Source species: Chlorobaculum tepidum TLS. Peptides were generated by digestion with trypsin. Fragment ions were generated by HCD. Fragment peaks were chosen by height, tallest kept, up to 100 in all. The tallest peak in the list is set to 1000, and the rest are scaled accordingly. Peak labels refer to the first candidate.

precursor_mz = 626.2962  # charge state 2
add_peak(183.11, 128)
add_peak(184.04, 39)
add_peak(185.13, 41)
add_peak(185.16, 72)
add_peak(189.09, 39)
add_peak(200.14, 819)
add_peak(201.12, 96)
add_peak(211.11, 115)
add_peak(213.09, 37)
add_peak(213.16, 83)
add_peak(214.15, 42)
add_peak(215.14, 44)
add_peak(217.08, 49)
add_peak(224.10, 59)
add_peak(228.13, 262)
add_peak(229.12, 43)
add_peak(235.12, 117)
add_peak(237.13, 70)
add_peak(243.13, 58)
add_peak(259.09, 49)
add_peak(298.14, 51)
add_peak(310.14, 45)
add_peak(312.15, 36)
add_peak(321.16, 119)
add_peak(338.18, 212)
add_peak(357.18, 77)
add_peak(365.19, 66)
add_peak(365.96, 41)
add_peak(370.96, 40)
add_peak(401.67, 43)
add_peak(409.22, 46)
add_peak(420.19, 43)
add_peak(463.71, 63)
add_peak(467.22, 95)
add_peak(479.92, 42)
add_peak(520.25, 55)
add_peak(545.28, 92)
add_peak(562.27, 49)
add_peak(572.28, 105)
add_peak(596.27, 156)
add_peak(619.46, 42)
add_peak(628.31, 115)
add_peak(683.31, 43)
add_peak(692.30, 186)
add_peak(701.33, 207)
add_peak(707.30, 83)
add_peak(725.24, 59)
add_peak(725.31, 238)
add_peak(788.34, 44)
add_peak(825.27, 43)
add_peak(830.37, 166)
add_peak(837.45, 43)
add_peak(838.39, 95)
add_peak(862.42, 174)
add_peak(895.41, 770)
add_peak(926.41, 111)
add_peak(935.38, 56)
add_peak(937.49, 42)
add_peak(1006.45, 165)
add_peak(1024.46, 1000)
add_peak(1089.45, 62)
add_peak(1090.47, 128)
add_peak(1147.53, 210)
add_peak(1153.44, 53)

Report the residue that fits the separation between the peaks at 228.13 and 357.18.
Between the peaks lies a gap of 129.05, matching glutamate (E), for which the residue mass is 129.04.

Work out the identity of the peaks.
338.18	y2 +YR
467.22	y3 +E
596.27	y4 +E
725.31	y5 +E
838.39	y6 +L
895.41	y7 +G
1024.46	y8 +E
228.13	b2 +NL
357.18	b3 +E
321.16	y2-NH3
707.30	y5-H2O
1006.45	y8-H2O
211.11	b2-NH3
200.14	a2
215.14	internal LE-CO
243.13	internal LE
259.09	internal EE

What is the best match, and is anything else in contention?
NLEGLEEEYR [99%]
Probably co-isolated: DTQKAEDM(+15.99)LEEYAYR (3+), giving b2 217.08, y3 409.22, y4 572.28, y5 701.33, y6 830.37, b8 935.38